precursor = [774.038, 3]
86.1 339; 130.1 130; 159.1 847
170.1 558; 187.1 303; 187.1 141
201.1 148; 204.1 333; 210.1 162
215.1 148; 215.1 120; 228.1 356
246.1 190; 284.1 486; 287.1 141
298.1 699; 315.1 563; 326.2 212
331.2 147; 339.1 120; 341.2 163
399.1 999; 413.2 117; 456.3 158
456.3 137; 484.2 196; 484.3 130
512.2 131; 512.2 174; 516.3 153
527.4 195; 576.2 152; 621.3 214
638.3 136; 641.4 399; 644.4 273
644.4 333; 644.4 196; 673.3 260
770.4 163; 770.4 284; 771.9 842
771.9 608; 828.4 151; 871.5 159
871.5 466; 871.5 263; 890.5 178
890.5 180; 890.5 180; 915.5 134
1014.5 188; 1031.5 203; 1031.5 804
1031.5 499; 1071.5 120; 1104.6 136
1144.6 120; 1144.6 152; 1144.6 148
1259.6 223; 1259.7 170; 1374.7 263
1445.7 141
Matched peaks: y2 (204.1), y3(2+) (159.1), y5(2+) (246.1), y6(2+) (326.2), y10 (1104.6), b2 (201.1), b4 (315.1), b18(2+) (915.5), y2-NH3 (187.1), b9-H2O (828.4), b11-H2O (1014.5), a4 (287.1), immonium L/I (86.1)
First choice: LSGGSHSYGGESPRLSPC(+57.02)SSIGK (90%)
Elemental formula: C96H154N30O35S
Theoretical neutral mass: 2319.0914 Da
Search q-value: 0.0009
Protein match: Rap guanine nucleotide exchange factor 1 (RAPGEF1, Q13905)
Taxon: Homo sapiens
Neutral mass: 2319.092 Da
Stretches of unproven order: L1-S2, S5-P13, R14-P17, G22-K23

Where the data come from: Origin (species): Homo sapiens. Fibroblast protein digest analysed without prefractionation on a 2 m monolithic silica C18 capillary column, TripleTOF 5600; searched with ProteinPilot, X!Tandem and Comet against UniProt/Swiss-Prot human, 1% FDR by target-decoy. Sample details: strain: TIG-120; material: dermal fibroblast cells. Digestion enzyme: trypsin. What were the spectra measured on? TripleTOF 5600. Fragment tolerance: 0.5 m/z.